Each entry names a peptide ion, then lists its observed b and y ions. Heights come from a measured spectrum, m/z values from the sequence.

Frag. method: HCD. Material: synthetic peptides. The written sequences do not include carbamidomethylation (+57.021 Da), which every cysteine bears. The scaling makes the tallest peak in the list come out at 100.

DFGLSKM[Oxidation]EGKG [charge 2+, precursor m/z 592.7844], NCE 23
204.134	8	y2
261.156	24	y3
263.103	25	b2
320.124	59	b3
390.198	4	y4
433.208	20	b4
461.737	73	y9²⁺
520.240	7	b5
535.271	100	y10²⁺
537.234	8	y5
555.268	25	b10²⁺
665.329	10	y6
752.361	48	y7
795.371	5	b7
865.445	6	y8
922.466	28	y9
924.413	15	b8
981.435	10	b9

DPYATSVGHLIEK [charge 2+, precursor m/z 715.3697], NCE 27
147.113	13	y1
213.087	27	b2
276.155	23	y2
376.150	59	b3
389.239	16	y3
441.756	1	y8²⁺
447.187	59	b4
492.280	5	y9²⁺
502.324	10	y4
521.254	3	b10²⁺
527.798	8	y10²⁺
548.235	24	b5
609.330	34	y11²⁺
635.267	6	b6
639.382	12	y5
642.317	3	b12²⁺
657.856	100	y12²⁺
696.404	55	y6
734.336	5	b7
791.357	4	b8
795.472	23	y7
882.504	49	y8
928.416	6	b9
983.552	93	y9
1041.500	11	b10
1054.589	58	y10
1154.584	16	b11
1217.652	19	y11
1283.627	10	b12

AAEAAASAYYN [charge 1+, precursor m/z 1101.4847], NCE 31
143.081	26	b2
272.124	60	b3
296.124	50	y2
343.161	83	b4
414.198	100	b5
485.235	65	b6
572.267	42	b7
643.305	36	b8

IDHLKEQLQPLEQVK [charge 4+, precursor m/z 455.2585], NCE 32
147.113	31	y1
229.118	6	b2
240.134	2	b4²⁺
246.181	27	y2
326.519	3	b8³⁺
357.213	43	y6²⁺
366.177	30	b3
368.703	4	b6²⁺
374.240	12	y3
432.732	25	b7²⁺
439.250	7	b11³⁺
479.261	20	b4
482.265	2	b12³⁺
489.274	38	b8²⁺
503.282	100	y4
553.304	36	b9²⁺
601.830	6	b10²⁺
607.356	2	b5
616.366	22	y5
713.419	43	y6
736.399	4	b6
864.457	10	b7
977.541	5	b8
1105.600	3	b9

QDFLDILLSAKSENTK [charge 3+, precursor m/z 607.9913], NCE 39
147.113	30	y1
244.093	22	b2
248.160	16	y2
353.690	4	y6²⁺
362.203	24	y3
389.209	3	y7²⁺
391.161	12	b3
432.725	21	y8²⁺
489.267	31	y9²⁺
545.809	19	y10²⁺
578.278	66	y5
602.351	5	y11²⁺
619.272	4	b5
659.864	13	y12²⁺
706.373	36	y6
732.356	4	b6
777.410	34	y7
864.442	100	y8
977.526	60	y9
1090.610	21	y10
1203.694	4	y11

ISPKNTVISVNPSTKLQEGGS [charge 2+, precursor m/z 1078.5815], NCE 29
349.135	3	y4
477.194	9	y5
540.314	29	b5
590.278	6	y6
641.362	9	b6
718.373	14	y7
740.430	31	b7
819.421	6	y8
840.488	6	b16²⁺
853.514	17	b8
904.517	11	b17²⁺
906.453	3	y9
940.546	9	b9
969.039	17	b18²⁺
978.523	100	y19²⁺
997.549	6	b19²⁺
1003.505	51	y10
1022.039	17	y20²⁺
1026.060	6	b20²⁺
1039.615	11	b10
1117.548	37	y11
1153.658	17	b11
1216.617	9	y12
1303.649	34	y13
1416.733	29	y14
1515.801	6	y15
1566.885	3	b15
1616.849	6	y16
1730.892	6	y17

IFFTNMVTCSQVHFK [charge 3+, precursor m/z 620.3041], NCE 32
147.113	7	y1
261.160	43	b2
294.181	22	y2
408.228	2	b3
431.240	41	y3
453.219	4	y7²⁺
503.742	8	y8²⁺
509.276	2	b4
530.309	14	y4
553.277	5	y9²⁺
618.797	4	y10²⁺
623.319	4	b5
658.367	6	y5
675.818	10	y11²⁺
726.342	14	y12²⁺
745.399	24	y6
754.359	6	b6
799.876	14	y13²⁺
873.411	6	y14²⁺
905.430	29	y7
1006.477	100	y8
1105.546	37	y9
1236.586	11	y10
1350.629	8	y11
1451.677	3	y12

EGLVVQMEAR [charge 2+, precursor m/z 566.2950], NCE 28
175.119	5	y1
187.071	17	b2
246.156	9	y2
300.155	35	b3
317.652	2	y5²⁺
367.187	5	y6²⁺
375.199	8	y3
399.224	13	b4
416.721	3	y7²⁺
473.263	2	y8²⁺
498.292	3	b5
506.239	25	y4
634.298	71	y5
733.366	100	y6
832.435	40	y7
945.519	3	y8
1002.540	2	y9

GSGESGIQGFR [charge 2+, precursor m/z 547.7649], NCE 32
145.061	16	b2
175.119	12	y1
202.082	6	b3
310.679	2	y5²⁺
322.187	5	y2
331.125	9	b4
379.209	46	y3
382.706	4	y7²⁺
418.157	3	b5
475.178	2	b6
507.267	59	y4
588.262	1	b7
620.352	16	y5
677.373	57	y6
764.405	100	y7
893.448	9	y8
950.469	19	y9

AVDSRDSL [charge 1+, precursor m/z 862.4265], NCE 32
171.113	2	b2
286.140	2	b3
373.172	2	b4
490.262	2	y4
529.273	6	b5
577.294	100	y5
644.300	11	b6
692.321	5	y6
731.332	4	b7

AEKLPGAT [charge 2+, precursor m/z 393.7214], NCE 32
120.066	100	y1
191.103	9	y2
201.087	21	b2
345.177	77	y4
442.266	29	b4
586.356	18	y6
596.340	23	b6

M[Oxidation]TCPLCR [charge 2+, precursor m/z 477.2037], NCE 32
175.119	8	y1
249.090	12	b2
273.147	10	y4²⁺
335.150	11	y2
353.162	6	y5²⁺
409.121	6	b3
448.234	9	y3
545.286	100	y4
705.317	43	y5
806.365	14	y6

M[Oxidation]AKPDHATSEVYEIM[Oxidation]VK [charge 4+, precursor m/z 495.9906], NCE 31
147.113	13	y1
219.080	10	b2
246.181	15	y2
253.654	1	y4²⁺
347.175	2	b3
348.660	11	b6²⁺
384.179	15	b7²⁺
393.217	20	y3
399.707	9	y6²⁺
434.703	31	b8²⁺
478.219	21	b9²⁺
506.301	46	y4
542.740	100	b10²⁺
559.254	2	b5
592.274	36	b11²⁺
635.343	58	y5
673.806	5	b12²⁺
696.313	7	b6
767.350	9	b7
798.407	27	y6
868.398	4	b8
1084.473	2	b10